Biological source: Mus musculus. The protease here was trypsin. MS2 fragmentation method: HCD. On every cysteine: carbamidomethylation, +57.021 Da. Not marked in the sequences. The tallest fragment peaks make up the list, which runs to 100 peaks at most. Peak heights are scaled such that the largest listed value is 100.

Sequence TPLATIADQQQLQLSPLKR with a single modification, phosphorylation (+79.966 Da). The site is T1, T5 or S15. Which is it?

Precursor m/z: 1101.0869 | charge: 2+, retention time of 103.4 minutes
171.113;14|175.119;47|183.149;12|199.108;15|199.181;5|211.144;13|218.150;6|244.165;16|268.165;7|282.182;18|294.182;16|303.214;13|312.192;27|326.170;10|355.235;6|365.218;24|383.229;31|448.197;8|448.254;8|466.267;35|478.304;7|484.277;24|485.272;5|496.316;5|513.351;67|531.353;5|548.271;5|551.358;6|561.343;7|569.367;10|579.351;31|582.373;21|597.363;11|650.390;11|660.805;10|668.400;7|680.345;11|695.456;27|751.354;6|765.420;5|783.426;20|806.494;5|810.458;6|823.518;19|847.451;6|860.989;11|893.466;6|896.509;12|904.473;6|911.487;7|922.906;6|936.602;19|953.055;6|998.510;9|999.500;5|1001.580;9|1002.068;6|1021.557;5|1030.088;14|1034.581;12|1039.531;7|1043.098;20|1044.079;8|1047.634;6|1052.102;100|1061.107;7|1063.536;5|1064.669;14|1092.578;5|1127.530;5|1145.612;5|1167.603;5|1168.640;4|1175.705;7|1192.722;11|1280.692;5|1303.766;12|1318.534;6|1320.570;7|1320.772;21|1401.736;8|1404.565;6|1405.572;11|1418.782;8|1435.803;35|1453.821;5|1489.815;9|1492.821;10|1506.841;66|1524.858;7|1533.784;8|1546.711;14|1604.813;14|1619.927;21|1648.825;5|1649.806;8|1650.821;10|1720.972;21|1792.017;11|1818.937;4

b5+ at 484.277, b8+ at 783.426 and y13+ at 1604.813 can be matched with the modification on S15, but not with it on T5. The ions b3+ at 312.192, b4+ at 383.229 and b5+ at 484.277 fit S15 and not T1. The location is S15: TPLATIADQQQLQLS[Phospho]PLKR.

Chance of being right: 99%
Fragment ions: a2+ at 171.113, y1+ at 175.119, int(PL-CO) at 183.149, b2+ at 199.108, int(PL) at 211.144, int(PLA) at 282.182, b3-H2O+ at 294.182, y2+ at 303.214, b3+ at 312.192, a4+ at 355.235, b4-H2O+ at 365.218, b4+ at 383.229, b5-H2O+ at 466.267, b5+ at 484.277, int(PLATI) at 496.316, y4+ at 513.351, a6+ at 569.367, b6-H2O+ at 579.351, y5-H3PO4+ at 582.373, b6+ at 597.363, b7-H2O+ at 650.390, b7+ at 668.400, y5+ at 680.345, y6-H3PO4+ at 695.456, b8-H2O+ at 765.420, b8+ at 783.426, y14-H3PO4++ at 810.458, y7-H3PO4+ at 823.518, y15-H3PO4++ at 860.989, b9-H2O+ at 893.466, y16-H3PO4++ at 896.509, y7-NH3+ at 904.473, b9+ at 911.487, y8-H3PO4+ at 936.602, y17-H3PO4++ at 953.055, y18-H3PO4++ at 1001.580, y8+ at 1034.581, parent-H3PO4++ at 1052.102, y9-H3PO4+ at 1064.669, parent-NH3++ at 1092.578, y9-NH3+ at 1145.612, b11+ at 1167.603, y10-H3PO4+ at 1192.722, b12+ at 1280.692, y11-H3PO4+ at 1320.772, y11-NH3+ at 1401.736, y12-H3PO4+ at 1435.803, y13-H3PO4+ at 1506.841, y12+ at 1533.784, y13+ at 1604.813, y14-H3PO4+ at 1619.927, y15-H3PO4+ at 1720.972, y16-H3PO4+ at 1792.017, y15+ at 1818.937